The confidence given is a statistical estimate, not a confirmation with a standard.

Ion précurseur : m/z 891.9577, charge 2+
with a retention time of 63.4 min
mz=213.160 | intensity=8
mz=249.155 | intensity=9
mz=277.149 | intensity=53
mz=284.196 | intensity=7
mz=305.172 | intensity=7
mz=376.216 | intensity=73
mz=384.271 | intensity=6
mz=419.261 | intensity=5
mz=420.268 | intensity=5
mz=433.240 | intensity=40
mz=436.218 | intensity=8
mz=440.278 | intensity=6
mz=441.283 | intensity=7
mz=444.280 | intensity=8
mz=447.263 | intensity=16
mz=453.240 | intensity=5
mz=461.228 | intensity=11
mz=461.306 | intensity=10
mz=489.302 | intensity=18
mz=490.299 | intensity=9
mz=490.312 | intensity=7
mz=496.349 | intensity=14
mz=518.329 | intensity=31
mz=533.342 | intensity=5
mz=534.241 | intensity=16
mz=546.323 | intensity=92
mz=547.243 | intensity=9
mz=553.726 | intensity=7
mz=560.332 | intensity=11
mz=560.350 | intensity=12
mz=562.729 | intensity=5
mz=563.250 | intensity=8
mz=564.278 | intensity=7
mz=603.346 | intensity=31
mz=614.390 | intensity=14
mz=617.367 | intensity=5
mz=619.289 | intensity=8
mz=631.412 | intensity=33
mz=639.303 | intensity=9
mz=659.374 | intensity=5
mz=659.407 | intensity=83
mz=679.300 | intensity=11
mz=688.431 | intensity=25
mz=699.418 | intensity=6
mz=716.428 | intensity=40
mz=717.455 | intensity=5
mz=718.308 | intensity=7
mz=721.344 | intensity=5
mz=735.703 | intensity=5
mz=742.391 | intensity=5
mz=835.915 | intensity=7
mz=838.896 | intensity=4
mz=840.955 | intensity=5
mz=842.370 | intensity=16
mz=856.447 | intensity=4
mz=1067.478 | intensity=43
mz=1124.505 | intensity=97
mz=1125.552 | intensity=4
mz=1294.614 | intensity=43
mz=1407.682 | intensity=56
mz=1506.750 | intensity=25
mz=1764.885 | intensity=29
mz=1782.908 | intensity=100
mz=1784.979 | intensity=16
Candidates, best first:
1. IYVIGIGPGAYDQMTGK: near certain
Mods: none | Calculated monoisotopic mass: 1781.9022 Da | Backbone bonds with an ion: 10 of 16 | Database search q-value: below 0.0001 | Observed mass: 1781.901 Da
Labelled peaks:
249.16,a2
277.15,b2
284.20,IGI internal
376.22,b3
433.24,YVIG internal
436.22,y4
461.31,a4
489.30,b4
518.33,a5
534.24,y10 2+
546.32,b5
547.24,y5-NH3
564.28,y5
619.29,y12 2+
631.41,a6
659.41,b6
679.30,y6
688.43,a7
716.43,b7
842.37,y7
1067.48,y10
1124.51,y11
1294.61,y13
1407.68,y14
1506.75,y15

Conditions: Protease used: trypsin.